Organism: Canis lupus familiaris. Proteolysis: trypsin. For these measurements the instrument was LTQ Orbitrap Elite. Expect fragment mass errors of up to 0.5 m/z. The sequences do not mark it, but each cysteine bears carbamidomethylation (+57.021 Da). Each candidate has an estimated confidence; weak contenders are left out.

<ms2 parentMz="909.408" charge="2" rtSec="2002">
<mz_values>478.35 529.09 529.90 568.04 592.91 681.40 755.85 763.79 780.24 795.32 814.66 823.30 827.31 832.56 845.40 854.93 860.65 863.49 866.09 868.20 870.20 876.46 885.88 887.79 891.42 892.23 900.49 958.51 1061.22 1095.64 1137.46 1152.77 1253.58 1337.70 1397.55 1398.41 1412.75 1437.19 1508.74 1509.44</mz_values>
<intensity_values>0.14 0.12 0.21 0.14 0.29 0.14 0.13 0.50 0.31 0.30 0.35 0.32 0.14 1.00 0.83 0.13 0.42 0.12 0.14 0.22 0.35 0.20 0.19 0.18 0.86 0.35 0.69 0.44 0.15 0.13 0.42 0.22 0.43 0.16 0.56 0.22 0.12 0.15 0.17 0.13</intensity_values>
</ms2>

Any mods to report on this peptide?
No, none.

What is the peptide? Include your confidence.
PGHEGSTGHYNQYSQR
Probability correct: 99%

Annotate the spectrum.
478.35 is b5 | 681.40 is y5 | 763.79 is y13^2 | 795.32 is y6 | 832.56 is y14^2 | 900.49 is precursor-18^2 | 958.51 is y7 | 1095.64 is y8 | 1137.46 is b11 | 1152.77 is y9 | 1253.58 is y10 | 1397.55 is y12 | 1398.41 is y12 iso1 | 1508.74 is y13-18

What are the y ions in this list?
y5, y6, y7, y8, y9, y10, y12, y13 and y14.

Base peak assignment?
m/z: 832.56 | Ion: y14^2 | Description: the last 14 residues (HEGSTGHYNQYSQR), charge 2+

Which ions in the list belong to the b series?
b5 and b11.

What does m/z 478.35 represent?
For m/z 478.35, the assignment is b5: the first 5 residues (PGHEG), charge 1+.